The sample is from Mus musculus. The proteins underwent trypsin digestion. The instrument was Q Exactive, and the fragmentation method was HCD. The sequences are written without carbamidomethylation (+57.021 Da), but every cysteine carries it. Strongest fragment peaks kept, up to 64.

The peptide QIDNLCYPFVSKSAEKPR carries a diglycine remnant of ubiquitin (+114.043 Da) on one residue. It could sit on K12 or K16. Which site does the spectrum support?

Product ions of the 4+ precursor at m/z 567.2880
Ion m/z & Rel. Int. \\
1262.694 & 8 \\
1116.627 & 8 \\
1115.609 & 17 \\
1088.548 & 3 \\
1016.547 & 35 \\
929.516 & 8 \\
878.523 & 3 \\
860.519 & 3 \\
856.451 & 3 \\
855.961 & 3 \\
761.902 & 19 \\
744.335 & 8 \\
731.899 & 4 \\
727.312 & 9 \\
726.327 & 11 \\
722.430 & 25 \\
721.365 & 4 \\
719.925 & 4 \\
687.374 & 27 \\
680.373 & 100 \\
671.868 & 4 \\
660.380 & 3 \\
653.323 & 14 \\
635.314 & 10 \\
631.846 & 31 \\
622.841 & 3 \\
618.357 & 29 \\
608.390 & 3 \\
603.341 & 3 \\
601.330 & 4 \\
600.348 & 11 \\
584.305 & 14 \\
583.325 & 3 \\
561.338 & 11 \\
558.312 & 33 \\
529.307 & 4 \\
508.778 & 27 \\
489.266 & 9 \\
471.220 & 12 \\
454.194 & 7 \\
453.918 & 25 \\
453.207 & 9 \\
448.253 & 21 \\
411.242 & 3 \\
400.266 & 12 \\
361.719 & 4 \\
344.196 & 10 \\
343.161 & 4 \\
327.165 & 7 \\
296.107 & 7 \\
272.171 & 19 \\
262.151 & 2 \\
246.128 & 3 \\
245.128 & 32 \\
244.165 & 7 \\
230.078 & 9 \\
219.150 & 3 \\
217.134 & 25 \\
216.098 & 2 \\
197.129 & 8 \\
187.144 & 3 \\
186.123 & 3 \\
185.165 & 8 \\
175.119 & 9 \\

With the modification at K12, the peptide reads QIDNLCYPFVSK[GG]SAEKPR. A fit to y3+ at 400.266, y5+ at 600.348 and y6+ at 687.374 is obtained with K12 and not with K16.

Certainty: 99%
Assigned peaks: 175.119: y1+, 217.134: internal PF-CO, 230.078: internal DN, 245.128: internal PF, 272.171: y2+, 343.161: internal IDN, 344.196: y6++, 400.266: y3+, 453.207: b4-H2O+, 453.918: y11+++, 454.194: b4-NH3+, 471.220: b4+, 508.778: y8++, 529.307: y4+, 558.312: y9++, 583.325: y5-NH3+, 584.305: b5+, 600.348: y5+, 622.841: y10-H2O++, 631.846: y10++, 680.373: y11++, 687.374: y6+, 726.327: b6-H2O+, 727.312: b6-NH3+, 744.335: b6+, 761.902: y12++, 929.516: y7+, 1016.547: y8+, 1115.609: y9+, 1262.694: y10+